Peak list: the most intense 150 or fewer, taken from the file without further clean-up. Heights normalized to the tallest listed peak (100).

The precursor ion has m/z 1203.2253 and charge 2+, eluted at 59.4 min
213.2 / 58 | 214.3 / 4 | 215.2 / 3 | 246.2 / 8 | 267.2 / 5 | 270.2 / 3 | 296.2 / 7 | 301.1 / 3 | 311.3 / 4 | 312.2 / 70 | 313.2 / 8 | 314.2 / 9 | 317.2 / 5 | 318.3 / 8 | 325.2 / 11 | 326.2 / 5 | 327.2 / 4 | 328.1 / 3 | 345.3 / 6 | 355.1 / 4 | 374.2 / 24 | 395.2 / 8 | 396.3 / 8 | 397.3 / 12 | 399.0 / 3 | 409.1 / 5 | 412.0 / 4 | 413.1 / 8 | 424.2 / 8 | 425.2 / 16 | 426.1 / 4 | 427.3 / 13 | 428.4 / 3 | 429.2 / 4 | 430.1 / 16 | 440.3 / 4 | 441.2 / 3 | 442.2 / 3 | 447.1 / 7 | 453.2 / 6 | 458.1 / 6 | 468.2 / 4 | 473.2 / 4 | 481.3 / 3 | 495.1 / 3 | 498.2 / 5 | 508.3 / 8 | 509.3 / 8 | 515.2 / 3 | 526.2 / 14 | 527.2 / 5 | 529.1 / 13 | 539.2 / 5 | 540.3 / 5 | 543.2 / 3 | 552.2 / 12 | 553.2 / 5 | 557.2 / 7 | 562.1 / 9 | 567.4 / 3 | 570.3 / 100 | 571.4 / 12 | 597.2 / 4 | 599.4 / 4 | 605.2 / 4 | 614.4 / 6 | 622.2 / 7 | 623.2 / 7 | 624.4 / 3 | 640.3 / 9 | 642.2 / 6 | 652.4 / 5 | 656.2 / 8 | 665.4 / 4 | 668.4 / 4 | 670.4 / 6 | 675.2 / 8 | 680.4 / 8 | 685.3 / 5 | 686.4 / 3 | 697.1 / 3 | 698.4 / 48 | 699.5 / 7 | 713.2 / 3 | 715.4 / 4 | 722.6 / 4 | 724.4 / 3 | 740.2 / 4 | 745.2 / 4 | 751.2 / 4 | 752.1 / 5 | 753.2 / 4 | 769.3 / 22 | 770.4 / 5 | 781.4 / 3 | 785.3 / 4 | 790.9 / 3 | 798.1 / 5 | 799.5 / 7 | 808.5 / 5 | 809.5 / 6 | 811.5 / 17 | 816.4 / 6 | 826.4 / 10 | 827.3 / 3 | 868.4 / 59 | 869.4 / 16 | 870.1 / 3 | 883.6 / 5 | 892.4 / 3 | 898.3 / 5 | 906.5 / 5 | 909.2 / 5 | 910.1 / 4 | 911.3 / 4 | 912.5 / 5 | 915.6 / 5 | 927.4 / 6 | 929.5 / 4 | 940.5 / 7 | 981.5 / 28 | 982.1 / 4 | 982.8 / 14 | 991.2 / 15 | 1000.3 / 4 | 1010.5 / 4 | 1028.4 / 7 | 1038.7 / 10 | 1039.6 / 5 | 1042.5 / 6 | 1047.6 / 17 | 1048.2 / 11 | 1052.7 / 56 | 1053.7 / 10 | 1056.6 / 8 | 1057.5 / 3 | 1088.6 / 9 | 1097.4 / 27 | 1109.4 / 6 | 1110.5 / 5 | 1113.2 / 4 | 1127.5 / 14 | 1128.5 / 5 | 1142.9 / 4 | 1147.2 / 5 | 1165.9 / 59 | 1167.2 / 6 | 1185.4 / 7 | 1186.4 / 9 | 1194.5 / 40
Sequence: IVVLTNEGTEALLALGIKPVGAVK - very strong, 99%
Modified residues: none | Monoisotopic mass: 2404.4305 Da | Precursor error: +2.3 ppm | Cleavages seen: 21 of 23 | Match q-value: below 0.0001 | Protein match: Probable siderophore-binding lipoprotein YfiY (yfiY, O31567) | Residues: 57-80 | Order not shown by the fragments: I1-V2, V23-K24
Peak annotations: b2 at 213.2 | y2 at 246.2 | b3 at 312.2 | y3 at 317.2 | y4 at 374.2 | a4 at 397.3 | b4 at 425.2 | b4 13C at 426.1 | y5 at 473.2 | b5-H2O at 508.3 | b5 at 526.2 | b5 13C at 527.2 | y6-H2O at 552.2 | y6 at 570.3 | y6 13C at 571.4 | b6-NH3 at 623.2 | b6-NH3 13C at 624.4 | b6 at 640.3 | y7-H2O at 680.4 | y7 at 698.4 | y7 13C at 699.5 | b7 at 769.3 | b7 13C at 770.4 | b8-H2O at 808.5 | y8 at 811.5 | b8 at 826.4 | b8 13C at 827.3 | y9 at 868.4 | y9 13C at 869.4 | b9 at 927.4 | y10 at 981.5 | y20^2 at 991.2 | y21^2 at 1047.6 | y11 at 1052.7 | y11 13C at 1053.7 | b10 at 1056.6 | b10 13C at 1057.5 | y22^2 at 1097.4 | b11 at 1127.5 | b11 13C at 1128.5 | y12 at 1165.9 | precursor-H2O^2 at 1194.5

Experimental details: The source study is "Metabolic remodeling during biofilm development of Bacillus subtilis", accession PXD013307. organism=Bacillus subtilis subsp. subtilis NCIB 3610 = ATCC 6051 = DSM 10. Recorded for this sample: strain: NCIB 3610; material: pellicle biofilm cells; time: 28 h. Proteins were digested with trypsin. Fragmentation was carried out by HCD. Fragments were measured at unit resolution, so match them within 0.5 m/z.